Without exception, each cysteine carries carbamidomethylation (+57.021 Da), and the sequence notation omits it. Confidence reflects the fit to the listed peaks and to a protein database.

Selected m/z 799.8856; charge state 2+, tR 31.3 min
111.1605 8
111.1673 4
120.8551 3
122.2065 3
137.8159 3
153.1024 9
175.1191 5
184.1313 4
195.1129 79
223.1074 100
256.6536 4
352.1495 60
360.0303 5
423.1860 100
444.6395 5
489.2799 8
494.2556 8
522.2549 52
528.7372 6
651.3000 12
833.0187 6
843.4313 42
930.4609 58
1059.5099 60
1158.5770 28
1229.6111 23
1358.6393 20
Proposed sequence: [Acetyl]-TPEAVESPQEASGVR, probability 0.99
Calculated monoisotopic mass: 1597.7584 Da | Mass error: -1.1 ppm | Protein match: Developmental pluripotency-associated protein 4 (DPPA4, Q7L190) | Location: 215-229 | Observed mass: 1597.757 Da
Peaks accounted for:
y1	175.1191
b2-H2O	223.1074
b3-H2O	352.1495
b4-H2O	423.1860
y5	489.2799
b5-H2O	522.2549
b6-H2O	651.3000
y8	843.4313
y9	930.4609
y10	1059.5099
y11	1158.5770
y12	1229.6111
y13	1358.6393

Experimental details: The biological source of the sample is Homo sapiens. The peptides result from digestion with trypsin. Which fragmentation method? HCD.